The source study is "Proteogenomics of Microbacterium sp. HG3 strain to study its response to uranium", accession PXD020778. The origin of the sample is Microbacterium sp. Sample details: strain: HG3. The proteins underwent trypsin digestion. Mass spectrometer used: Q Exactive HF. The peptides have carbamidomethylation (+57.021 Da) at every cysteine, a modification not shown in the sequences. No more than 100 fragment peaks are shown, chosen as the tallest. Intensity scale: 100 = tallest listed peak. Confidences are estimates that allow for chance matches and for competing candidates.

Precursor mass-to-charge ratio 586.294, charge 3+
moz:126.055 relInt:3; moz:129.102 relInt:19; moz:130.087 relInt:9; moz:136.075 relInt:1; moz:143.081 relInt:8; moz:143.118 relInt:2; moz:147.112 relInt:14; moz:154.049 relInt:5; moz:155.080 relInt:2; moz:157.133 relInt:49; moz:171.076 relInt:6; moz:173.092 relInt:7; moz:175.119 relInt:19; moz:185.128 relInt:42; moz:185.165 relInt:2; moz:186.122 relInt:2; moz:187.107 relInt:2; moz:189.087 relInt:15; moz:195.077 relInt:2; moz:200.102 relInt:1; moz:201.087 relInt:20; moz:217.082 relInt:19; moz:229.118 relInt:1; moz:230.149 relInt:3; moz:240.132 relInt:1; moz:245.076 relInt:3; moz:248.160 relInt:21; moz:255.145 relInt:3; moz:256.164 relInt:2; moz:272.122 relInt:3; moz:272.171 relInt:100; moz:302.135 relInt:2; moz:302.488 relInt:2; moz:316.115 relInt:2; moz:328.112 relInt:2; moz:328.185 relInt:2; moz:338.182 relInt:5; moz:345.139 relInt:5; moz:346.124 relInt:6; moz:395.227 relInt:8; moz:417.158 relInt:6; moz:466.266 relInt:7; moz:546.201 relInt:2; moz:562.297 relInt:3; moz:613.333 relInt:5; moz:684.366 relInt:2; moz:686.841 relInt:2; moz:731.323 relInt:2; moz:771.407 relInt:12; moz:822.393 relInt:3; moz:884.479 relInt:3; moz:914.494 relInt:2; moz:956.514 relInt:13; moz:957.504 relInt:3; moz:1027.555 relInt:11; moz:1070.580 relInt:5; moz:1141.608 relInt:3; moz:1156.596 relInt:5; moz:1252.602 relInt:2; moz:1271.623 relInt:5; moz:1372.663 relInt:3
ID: IAAETDEAGKSAFAFTK, probability 0.99
Formula: C78H121N19O27 | Matched intensity: 64% | Cleavages seen: 15 of 16 | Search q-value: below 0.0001 | Residues whose order the peaks leave open: G9-K10
Identified fragments: y1-H2O = 129.102, y1-NH3 = 130.087, int. AA = 143.081, y1 = 147.112, a2 = 157.133, int. AE-CO = 173.092, b2 = 185.128, int. GK = 186.122, int. TD-CO = 189.087, int. AE = 201.087, int. TD = 217.082, y2-H2O = 230.149, int. DE = 245.076, y2 = 248.160, b3 = 256.164, int. AAE = 272.122, int. AET = 302.135, int. DEA = 316.115, int. ETD-H2O = 328.112, int. ETD = 346.124, y3 = 395.227, int. AETD = 417.158, y4 = 466.266, y5 = 613.333, y6 = 684.366, y13(2+) = 686.841, y7 = 771.407, y16(2+) = 822.393, y9 = 956.514, y10 = 1027.555, y11 = 1156.596, y12 = 1271.623, y13 = 1372.663